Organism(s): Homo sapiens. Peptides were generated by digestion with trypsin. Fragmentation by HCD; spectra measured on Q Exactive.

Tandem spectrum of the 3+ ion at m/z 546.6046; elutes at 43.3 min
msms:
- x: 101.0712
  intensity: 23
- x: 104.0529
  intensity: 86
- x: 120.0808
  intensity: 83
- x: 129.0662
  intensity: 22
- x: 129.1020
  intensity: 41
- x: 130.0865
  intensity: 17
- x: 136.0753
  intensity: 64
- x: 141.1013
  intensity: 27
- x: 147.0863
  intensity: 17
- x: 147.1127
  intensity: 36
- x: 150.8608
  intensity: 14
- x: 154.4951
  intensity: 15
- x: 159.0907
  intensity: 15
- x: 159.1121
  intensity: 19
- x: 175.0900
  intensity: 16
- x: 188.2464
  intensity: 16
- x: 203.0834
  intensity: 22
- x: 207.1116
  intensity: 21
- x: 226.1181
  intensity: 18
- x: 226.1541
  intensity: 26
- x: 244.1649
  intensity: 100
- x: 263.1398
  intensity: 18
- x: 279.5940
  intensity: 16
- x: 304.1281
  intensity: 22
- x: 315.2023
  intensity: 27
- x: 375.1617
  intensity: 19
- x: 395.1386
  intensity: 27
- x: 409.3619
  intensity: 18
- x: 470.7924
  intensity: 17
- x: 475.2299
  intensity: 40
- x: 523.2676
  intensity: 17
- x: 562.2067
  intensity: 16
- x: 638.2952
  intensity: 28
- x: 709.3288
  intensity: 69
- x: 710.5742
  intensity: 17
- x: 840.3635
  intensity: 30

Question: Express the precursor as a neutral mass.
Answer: 1636.792 Da; that is (m/z − 1.00728) times 3.

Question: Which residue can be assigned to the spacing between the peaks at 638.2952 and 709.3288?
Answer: Between the peaks lies a gap of 71.0336, matching alanine (A), for which the residue mass is 71.0371.

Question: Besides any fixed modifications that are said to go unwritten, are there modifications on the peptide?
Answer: Yes, the following: carbamidomethylation on C13.

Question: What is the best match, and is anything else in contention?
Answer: AGSVELLGAMAYC[Carbamidomethyl]APK - 0.99

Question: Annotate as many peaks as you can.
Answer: {"244.1649": "y2", "104.0529": "immonium M", "709.3288": "y6", "136.0753": "immonium Y", "129.1020": "y1-H2O", "475.2299": "y4", "147.1127": "y1", "840.3635": "y7", "638.2952": "y5", "315.2023": "y3", "395.1386": "internal-AYC[Carbamidomethyl]", "226.1541": "y2-H2O", "101.0712": "a2", "129.0662": "b2", "203.0834": "internal-AM", "130.0865": "y1-NH3", "175.0900": "internal-AM-CO"}